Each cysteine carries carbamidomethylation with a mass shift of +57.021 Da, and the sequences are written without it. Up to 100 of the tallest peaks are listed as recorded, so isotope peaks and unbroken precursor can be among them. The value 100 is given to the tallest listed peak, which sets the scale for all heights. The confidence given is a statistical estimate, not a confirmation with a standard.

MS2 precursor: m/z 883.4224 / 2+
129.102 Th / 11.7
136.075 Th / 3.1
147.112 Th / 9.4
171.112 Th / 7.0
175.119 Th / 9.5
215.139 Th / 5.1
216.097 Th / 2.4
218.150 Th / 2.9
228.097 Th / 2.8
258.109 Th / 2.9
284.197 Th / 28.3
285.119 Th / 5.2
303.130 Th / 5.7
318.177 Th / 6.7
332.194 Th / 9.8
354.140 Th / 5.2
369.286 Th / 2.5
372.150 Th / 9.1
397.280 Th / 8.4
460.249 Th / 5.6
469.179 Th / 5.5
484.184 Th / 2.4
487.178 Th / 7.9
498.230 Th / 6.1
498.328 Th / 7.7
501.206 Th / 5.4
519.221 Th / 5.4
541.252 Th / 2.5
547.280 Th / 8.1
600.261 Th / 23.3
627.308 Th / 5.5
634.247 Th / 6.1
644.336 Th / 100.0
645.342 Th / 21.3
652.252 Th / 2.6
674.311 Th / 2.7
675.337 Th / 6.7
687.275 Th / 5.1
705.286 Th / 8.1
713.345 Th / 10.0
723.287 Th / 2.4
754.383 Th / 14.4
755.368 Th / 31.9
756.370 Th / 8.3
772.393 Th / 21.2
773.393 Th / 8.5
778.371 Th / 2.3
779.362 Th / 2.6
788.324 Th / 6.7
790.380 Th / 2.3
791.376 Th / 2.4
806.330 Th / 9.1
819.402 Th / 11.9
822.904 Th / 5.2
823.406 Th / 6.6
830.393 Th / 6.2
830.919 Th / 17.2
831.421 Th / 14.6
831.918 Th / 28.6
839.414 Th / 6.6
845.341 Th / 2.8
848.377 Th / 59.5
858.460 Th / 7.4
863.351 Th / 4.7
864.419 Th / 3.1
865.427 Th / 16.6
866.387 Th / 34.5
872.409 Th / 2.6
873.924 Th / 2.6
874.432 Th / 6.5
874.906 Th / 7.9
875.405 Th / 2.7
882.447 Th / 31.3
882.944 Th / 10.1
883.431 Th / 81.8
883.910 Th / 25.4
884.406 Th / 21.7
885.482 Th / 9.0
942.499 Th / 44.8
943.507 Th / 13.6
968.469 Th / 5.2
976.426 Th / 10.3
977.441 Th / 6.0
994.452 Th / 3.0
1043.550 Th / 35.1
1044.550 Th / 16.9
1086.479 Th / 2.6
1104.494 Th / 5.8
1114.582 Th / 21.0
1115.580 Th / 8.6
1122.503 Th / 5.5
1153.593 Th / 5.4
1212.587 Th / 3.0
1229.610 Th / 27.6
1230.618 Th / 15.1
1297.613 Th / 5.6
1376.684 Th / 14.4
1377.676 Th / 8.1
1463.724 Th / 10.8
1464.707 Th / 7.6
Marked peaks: 147.112 is y1+, 218.150 is y2+, 332.194 is y3+, 460.249 is y4+, 547.280 is y5+, 644.336 is y6+, 772.393 is y7+, 885.482 is y8+, 942.499 is y9+, 1043.550 is y10+, 1114.582 is y11+, 1229.610 is y12+, 1376.684 is y13+, 1463.724 is y14+, 303.130 is b4+, 652.252 is b7+, 723.287 is b8+, 994.452 is b11+, 1122.503 is b12+, 129.102 is y1-H2O+, 627.308 is y6-NH3+, 754.383 is y7-H2O+, 755.368 is y7-NH3+, 1212.587 is y12-NH3+, 285.119 is b4-H2O+, 372.150 is b5-H2O+, 519.221 is b6-H2O+, 634.247 is b7-H2O+, 705.286 is b8-H2O+, 806.330 is b9-H2O+, 863.351 is b10-H2O+, 976.426 is b11-H2O+, 1104.494 is b12-H2O+, 874.906 is prec-NH3++, 171.112 is int(GI), 216.097 is int(SQ), 498.230 is int(PSQNA), 645.342 is y6+ 13C, 756.370 is y7-NH3+ 13C, 773.393 is y7+ 13C, 875.405 is prec-NH3++ 13C, 943.507 is y9+ 13C, 1044.550 is y10+ 13C, 1115.580 is y11+ 13C, 1230.618 is y12+ 13C, 1377.676 is y13+ 13C
Match: GSGTSFDATGIQPSQNAK
Confidence: confident, 99%
Mods: none | Molecular formula: C73H116N22O29 | Monoisotopic mass: 1764.8279 Da | Bond coverage: 14 of 17 | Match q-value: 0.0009 | Peptide ends: one end was not made by the enzyme | Order taken from the database: G1-T4

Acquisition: Sample conditions: organism: Synechococcus; treatment: cyanophage infection. Protease: trypsin. Mass spectrometer: Q Exactive. Fragmentation method: HCD.